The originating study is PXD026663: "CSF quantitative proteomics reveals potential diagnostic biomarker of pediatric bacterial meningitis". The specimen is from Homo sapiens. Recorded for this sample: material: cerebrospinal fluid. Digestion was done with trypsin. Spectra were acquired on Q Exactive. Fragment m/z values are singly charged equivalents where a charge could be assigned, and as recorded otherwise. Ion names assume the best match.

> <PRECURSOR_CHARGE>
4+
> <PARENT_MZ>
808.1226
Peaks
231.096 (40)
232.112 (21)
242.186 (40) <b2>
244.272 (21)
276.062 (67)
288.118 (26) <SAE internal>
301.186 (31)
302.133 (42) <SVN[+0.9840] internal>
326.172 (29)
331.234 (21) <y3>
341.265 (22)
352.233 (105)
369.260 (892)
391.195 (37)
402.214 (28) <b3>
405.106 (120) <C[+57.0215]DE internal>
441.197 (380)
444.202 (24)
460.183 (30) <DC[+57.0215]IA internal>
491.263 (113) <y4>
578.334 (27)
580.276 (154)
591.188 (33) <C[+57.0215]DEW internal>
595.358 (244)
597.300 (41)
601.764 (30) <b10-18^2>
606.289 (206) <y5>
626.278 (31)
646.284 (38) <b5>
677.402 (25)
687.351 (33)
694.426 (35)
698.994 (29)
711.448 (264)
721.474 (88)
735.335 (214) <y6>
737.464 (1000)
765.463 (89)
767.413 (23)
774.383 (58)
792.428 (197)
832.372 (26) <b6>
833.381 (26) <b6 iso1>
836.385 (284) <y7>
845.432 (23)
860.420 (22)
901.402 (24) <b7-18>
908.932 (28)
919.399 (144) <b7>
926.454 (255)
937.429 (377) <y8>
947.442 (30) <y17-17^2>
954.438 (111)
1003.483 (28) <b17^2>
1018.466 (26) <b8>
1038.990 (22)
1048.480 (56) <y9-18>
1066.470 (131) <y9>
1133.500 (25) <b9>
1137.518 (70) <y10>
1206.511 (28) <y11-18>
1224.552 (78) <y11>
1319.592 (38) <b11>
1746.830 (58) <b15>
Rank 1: LKC[+57.0215]DEWSVN[+0.9840]SVGKIEC[+57.0215]VSAETTEDC[+57.0215]IAK 98%
Modified residues: carbamidomethylation on C3, deamidation on N9, carbamidomethylation on C16 and carbamidomethylation on C25 | Calculated monoisotopic mass: 3228.4625 Da | From protein: Serotransferrin (TF, P02787) | Protein positions: 372-399 | Residues the ladder does not order: L1-K2, D4-E5, S10-V11, G12-E15, C16-V17, I26-K28